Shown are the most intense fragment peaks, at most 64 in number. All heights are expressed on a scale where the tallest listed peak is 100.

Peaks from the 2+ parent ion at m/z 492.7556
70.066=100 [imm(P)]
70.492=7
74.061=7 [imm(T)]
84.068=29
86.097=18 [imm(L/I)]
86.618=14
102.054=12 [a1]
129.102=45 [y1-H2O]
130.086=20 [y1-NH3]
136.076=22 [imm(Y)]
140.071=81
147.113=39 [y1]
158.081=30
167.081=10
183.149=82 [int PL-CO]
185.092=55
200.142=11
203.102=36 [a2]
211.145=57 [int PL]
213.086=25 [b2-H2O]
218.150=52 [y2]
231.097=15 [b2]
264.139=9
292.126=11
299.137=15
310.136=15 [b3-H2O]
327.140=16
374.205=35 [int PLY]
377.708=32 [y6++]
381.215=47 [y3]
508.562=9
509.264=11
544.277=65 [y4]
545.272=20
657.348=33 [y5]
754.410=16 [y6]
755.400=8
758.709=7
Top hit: ETPLYYAK
Est. probability: 0.99
Modified residues: none; Calculated monoisotopic mass: 983.4964 Da; Precursor error: +0.3 ppm; Explained intensity: 69%; Cleavages seen: 6 of 7; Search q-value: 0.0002; Protein match: Tryptophan synthase beta chain (trpB, Q97P32); Protein positions: 59-66; Organism: Streptococcus pneumoniae

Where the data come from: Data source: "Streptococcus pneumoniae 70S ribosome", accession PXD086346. Source species: Streptococcus pneumoniae TIGR4. Purified 70S ribosomes were lysed in LDS buffer with nuclease. 20 µg of protein was run partway into a 10% Bis-Tris gel and Coomassie stained. Each lane was cut into three slices and digested with trypsin. LC-MS/MS on a Q Exactive HF. Recorded for this sample: strain: TIGR4; material: purified 70S ribosome; extract: in-gel trypsin digest, three gel slices. Enzyme: trypsin. Recorded on Q Exactive HF.